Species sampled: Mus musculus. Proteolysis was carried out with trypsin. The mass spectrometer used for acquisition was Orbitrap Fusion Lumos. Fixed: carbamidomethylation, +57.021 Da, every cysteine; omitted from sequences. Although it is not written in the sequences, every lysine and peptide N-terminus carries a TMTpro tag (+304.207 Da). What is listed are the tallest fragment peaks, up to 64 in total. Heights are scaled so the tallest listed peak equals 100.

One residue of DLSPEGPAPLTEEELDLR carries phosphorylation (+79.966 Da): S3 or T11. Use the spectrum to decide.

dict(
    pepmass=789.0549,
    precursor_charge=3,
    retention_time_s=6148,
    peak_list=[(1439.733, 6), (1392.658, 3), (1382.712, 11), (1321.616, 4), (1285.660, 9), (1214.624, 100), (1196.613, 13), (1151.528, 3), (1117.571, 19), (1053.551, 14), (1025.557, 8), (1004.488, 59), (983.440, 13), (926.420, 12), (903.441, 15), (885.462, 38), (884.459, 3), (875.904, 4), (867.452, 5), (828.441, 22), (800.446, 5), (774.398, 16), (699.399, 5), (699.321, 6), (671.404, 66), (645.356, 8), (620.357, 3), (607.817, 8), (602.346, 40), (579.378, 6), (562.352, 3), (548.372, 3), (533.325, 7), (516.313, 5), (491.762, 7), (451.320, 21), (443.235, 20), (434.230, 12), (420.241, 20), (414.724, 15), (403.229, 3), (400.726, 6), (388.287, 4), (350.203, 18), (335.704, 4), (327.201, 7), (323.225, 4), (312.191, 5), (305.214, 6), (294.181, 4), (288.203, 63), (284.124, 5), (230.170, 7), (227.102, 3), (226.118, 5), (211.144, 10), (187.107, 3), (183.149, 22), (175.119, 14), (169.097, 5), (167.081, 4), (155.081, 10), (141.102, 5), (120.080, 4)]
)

Agreement with y8 at 1004.488, y9 at 1117.571 and y10 at 1214.624 is found for S3 but not for T11. The modification is placed on S3, which gives DLS[Phospho]PEGPAPLTEEELDLR.

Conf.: 0.99
Labelled peaks: {"141.102": "int PA-CO", "155.081": "int GP", "169.097": "int PA", "175.119": "y1", "183.149": "int PL-CO", "211.144": "int PL", "226.118": "int GPA", "227.102": "int PE", "284.124": "int PEG", "288.203": "y2", "294.181": "int PLT-H2O", "305.214": "whole tag", "312.191": "int PLT", "403.229": "y3", "420.241": "b1", "516.313": "y4", "533.325": "b2", "602.346": "b3-H3PO4", "607.817": "y10(2+)", "645.356": "y5", "699.321": "int PLTEEE", "699.399": "b4-H3PO4", "774.398": "y6", "828.441": "b5-H3PO4", "885.462": "b6-H3PO4", "903.441": "y7", "926.420": "b5", "983.440": "b6", "1004.488": "y8", "1053.551": "b8-H3PO4", "1117.571": "y9", "1151.528": "b8", "1196.613": "y10-H2O", "1214.624": "y10", "1285.660": "y11", "1382.712": "y12", "1439.733": "y13"}